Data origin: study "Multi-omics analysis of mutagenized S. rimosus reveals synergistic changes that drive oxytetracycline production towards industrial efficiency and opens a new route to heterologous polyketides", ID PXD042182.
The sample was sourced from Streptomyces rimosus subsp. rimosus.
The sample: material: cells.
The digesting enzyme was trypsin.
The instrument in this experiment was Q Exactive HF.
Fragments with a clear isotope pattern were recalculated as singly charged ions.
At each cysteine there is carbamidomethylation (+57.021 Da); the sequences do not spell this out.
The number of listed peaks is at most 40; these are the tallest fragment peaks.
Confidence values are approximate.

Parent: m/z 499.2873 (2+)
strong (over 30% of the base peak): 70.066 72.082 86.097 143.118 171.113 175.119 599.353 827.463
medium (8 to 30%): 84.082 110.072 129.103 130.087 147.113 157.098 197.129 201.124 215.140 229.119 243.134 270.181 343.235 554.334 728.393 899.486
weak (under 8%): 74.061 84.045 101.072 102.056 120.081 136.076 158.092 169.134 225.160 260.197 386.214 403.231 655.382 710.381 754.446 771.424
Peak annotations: {"imm V": 72.082, "y5": 599.353, "a2": 143.118, "b2": 171.113, "y7": 827.463, "imm P": 70.066, "y1": 175.119, "y6": 728.393, "VE-CO internal": 201.124, "VE internal": 229.119, "b3": 270.181, "PV internal": 197.129, "y3": 403.231, "PV-CO internal": 169.134, "imm E": 102.056, "y6-H2O": 710.381, "imm E-H2O": 84.045, "y1-NH3": 158.092}
Call: AVVEPVVER (prob. 99%)
Modified residues: none; Elemental formula: C44H76N12O14; Error: -0.3 ppm; Matched intensity: 65%; Bonds covered: 5 of 8; Organism: Streptomyces rimosus; Observed mass: 996.560 Da; Order taken from the database: A1-V2, P5-V6, V7-E8